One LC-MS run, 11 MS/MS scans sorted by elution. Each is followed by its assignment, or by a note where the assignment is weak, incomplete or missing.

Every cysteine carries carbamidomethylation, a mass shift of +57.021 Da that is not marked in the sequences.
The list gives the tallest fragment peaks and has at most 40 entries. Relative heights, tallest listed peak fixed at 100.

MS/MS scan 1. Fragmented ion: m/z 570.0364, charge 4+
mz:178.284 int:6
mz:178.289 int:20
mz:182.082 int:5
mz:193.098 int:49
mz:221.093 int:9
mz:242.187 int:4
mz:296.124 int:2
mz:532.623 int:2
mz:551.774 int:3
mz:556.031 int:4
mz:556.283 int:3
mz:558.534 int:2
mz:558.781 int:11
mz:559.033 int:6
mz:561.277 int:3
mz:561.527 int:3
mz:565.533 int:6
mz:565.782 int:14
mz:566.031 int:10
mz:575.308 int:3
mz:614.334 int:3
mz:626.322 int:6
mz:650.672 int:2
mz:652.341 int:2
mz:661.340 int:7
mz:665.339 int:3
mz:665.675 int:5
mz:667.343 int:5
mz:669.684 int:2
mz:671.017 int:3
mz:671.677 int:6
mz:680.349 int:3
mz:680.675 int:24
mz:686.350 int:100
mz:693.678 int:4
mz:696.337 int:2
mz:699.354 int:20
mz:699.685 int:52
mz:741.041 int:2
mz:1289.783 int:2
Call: unassigned
Precursor neutral mass: 2276.116 Da

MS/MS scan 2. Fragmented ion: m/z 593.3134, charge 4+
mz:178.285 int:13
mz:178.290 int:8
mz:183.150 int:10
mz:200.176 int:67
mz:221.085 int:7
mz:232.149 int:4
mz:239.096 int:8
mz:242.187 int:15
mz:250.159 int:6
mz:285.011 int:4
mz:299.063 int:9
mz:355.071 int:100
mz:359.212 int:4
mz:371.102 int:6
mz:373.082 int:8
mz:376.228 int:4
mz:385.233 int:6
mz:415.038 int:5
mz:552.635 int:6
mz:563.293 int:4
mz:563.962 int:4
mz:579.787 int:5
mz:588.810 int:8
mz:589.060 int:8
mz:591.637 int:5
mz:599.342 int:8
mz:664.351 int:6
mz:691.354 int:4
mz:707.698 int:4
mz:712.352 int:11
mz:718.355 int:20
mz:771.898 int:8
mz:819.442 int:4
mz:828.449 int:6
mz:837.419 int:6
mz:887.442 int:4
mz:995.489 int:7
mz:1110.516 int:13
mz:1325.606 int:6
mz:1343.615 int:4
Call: unidentified
Precursor neutral mass: 2369.224 Da

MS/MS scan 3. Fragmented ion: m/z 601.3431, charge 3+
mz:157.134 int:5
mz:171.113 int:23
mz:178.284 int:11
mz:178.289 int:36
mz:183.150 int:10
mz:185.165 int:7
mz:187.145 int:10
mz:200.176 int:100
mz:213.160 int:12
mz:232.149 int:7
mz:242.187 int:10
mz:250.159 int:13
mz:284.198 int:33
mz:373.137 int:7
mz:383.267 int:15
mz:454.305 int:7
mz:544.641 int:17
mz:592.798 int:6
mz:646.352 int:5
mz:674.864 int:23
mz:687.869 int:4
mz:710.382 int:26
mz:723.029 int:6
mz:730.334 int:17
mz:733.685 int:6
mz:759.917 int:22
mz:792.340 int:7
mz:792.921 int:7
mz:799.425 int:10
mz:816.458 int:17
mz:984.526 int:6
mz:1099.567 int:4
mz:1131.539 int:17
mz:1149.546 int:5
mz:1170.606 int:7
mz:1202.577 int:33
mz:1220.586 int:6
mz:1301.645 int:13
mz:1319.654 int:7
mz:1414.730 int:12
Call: unknown
Precursor neutral mass: 1801.007 Da

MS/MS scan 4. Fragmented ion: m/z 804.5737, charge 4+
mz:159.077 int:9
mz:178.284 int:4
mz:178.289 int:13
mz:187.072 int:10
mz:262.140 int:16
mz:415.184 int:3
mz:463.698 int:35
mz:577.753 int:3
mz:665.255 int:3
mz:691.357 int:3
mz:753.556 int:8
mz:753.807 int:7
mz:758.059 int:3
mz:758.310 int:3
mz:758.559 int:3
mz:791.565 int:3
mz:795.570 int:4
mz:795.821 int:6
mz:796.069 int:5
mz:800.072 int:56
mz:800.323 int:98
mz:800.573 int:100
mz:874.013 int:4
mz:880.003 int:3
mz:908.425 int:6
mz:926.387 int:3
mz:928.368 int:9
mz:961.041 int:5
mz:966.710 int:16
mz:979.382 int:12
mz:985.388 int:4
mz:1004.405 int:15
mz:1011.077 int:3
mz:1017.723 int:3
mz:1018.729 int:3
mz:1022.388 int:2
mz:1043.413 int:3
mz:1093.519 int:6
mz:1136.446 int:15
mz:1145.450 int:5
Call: none found
Precursor neutral mass: 3214.266 Da

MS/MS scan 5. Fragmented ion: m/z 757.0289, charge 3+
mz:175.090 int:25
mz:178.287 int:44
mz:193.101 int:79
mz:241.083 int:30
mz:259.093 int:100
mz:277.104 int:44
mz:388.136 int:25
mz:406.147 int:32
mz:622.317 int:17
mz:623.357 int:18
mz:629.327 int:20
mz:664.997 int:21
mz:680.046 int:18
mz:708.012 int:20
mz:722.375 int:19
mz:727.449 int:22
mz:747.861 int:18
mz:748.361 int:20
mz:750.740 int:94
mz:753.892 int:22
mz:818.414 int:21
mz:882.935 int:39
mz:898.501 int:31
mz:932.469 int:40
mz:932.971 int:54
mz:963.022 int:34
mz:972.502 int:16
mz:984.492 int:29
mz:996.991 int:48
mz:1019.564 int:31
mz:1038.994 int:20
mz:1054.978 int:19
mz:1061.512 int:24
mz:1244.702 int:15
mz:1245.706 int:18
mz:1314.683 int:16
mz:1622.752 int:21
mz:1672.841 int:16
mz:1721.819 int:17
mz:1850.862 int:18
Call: no peptide assigned
Precursor neutral mass: 2268.065 Da

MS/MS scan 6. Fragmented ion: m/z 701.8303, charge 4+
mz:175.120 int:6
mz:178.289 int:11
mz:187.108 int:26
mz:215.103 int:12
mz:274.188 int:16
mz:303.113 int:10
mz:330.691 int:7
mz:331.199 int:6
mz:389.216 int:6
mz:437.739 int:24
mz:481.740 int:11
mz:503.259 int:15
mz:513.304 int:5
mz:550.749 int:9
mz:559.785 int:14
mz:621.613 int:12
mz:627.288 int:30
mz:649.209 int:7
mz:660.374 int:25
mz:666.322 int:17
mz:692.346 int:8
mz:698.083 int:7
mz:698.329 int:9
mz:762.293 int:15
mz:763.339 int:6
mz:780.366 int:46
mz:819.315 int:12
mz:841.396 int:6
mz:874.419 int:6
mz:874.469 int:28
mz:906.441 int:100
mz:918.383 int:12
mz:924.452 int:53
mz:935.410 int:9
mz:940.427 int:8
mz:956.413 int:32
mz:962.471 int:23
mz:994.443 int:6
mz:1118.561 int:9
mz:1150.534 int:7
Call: not identified
Precursor neutral mass: 2803.292 Da

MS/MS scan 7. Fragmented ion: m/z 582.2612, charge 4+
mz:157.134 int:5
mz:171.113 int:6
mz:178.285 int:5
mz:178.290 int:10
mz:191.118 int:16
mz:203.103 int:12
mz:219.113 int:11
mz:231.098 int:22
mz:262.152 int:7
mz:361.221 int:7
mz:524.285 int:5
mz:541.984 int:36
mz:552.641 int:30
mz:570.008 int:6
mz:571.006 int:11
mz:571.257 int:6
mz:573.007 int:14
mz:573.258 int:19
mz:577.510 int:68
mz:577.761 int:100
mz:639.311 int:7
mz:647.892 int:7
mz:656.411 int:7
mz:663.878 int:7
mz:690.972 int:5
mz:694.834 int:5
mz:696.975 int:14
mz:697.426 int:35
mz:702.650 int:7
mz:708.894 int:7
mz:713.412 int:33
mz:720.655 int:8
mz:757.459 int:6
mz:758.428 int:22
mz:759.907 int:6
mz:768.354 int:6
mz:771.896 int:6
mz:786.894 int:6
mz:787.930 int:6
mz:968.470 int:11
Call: unassigned
Precursor neutral mass: 2325.016 Da

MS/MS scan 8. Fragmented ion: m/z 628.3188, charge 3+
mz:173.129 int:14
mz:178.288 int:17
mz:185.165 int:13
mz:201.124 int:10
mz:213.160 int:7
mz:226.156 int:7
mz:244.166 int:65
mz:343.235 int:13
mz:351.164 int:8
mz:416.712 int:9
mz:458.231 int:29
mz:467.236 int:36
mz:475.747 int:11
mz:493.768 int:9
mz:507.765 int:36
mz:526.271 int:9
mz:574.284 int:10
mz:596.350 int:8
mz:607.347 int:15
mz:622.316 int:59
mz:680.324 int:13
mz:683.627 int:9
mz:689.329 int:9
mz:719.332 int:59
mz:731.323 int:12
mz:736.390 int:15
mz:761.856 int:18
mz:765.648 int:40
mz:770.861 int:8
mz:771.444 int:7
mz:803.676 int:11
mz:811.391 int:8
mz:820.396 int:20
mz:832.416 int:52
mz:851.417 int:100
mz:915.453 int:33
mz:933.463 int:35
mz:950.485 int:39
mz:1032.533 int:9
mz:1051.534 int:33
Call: unassigned
Precursor neutral mass: 1881.935 Da

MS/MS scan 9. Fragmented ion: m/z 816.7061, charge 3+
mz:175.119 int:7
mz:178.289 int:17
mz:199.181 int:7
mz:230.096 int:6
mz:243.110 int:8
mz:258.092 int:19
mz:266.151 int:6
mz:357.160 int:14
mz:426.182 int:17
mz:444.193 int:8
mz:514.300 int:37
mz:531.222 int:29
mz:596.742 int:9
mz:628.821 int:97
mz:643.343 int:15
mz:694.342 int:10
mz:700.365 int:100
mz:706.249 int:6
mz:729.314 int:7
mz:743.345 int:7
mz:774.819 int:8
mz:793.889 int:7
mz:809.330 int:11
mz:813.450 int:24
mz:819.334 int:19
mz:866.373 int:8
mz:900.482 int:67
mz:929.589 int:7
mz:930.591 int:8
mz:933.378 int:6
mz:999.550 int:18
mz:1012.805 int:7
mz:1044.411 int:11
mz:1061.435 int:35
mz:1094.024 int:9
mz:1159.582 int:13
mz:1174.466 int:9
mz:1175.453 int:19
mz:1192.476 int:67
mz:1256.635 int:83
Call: no confident match
Precursor neutral mass: 2447.096 Da

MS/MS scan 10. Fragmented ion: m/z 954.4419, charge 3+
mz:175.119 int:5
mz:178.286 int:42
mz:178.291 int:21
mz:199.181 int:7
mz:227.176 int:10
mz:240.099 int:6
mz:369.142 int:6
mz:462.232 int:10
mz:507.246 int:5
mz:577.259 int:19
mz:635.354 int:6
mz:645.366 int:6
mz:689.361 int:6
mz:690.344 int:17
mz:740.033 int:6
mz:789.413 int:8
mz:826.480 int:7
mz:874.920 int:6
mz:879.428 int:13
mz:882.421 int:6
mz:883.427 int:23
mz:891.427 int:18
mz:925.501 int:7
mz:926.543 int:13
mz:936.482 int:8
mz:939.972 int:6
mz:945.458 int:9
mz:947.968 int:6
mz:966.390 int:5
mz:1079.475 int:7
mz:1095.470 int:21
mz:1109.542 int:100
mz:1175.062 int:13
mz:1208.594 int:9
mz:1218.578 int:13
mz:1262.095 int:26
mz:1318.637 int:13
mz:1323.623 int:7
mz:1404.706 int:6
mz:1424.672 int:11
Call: none found
Precursor neutral mass: 2860.304 Da

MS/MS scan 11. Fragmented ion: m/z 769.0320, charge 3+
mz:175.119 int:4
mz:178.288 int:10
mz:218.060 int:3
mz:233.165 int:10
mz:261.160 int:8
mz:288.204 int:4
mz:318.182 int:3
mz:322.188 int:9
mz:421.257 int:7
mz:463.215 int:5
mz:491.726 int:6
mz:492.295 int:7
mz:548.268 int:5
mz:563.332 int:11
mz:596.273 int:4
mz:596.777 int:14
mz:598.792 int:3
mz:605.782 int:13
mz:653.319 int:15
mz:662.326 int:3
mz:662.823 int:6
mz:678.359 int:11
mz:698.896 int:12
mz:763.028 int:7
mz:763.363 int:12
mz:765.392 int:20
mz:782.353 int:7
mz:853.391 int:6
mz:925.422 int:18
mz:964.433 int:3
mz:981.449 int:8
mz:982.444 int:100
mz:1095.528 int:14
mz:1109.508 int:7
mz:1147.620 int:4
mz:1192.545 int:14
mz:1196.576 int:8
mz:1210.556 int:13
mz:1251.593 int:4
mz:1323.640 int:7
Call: TRNSWHANKGEYDFSHEVK
Chance of being right: 0.50
Next best: n/a
Precursor neutral mass: 2304.074 Da
Fragment assignments: b9 (1095.528), prec-NH3+++ (763.363), b6 (782.353), prec-H2O+++ (763.028), b7 (853.391), b9++ (548.268)

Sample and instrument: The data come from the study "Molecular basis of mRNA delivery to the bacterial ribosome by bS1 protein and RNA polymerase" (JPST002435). Source organism: Escherichia coli. Experimental condition: fraction: peptide SEC fraction 9. The protein sample was treated with trypsin for digestion. Spectra were acquired by HCD fragmentation; the instrument was Orbitrap Fusion Lumos.